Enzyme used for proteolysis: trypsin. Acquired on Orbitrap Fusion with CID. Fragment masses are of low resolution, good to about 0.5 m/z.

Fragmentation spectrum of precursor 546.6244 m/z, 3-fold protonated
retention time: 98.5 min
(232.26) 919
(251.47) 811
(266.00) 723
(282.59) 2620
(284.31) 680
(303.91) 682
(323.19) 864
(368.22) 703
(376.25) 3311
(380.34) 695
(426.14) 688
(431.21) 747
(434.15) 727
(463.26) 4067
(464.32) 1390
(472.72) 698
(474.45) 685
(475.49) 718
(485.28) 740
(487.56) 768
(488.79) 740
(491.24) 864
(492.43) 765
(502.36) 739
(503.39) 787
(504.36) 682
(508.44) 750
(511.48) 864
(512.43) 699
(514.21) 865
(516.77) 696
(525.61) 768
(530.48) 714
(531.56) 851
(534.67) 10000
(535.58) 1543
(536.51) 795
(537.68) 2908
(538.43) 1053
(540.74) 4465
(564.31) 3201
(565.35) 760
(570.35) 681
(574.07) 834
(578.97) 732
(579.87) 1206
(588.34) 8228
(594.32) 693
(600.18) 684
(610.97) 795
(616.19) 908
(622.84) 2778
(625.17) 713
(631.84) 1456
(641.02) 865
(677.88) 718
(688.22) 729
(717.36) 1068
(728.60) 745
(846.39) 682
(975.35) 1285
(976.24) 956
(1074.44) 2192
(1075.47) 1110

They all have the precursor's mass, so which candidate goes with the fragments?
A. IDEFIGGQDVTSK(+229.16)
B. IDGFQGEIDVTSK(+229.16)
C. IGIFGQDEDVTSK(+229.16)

Final answer: C, IGIFGQDEDVTSK(+229.16).

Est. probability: 99%
Identified fragments: 376.25 -> y1 | 463.26 -> y2 | 232.26 -> y2++ | 564.31 -> y3 | 282.59 -> y3++ | 677.88 -> y10++ | 431.21 -> b4 | 616.19 -> b6 | 975.35 -> b9 | 1074.44 -> b10 | 537.68 -> b10++ | 588.34 -> b11++ | 631.84 -> b12++ | 622.84 -> b12-H2O++ | 540.74 -> p-H2O+++ | 464.32 -> y2 iso1 | 565.35 -> y3 iso1 | 976.24 -> b9 iso1 | 1075.47 -> b10 iso1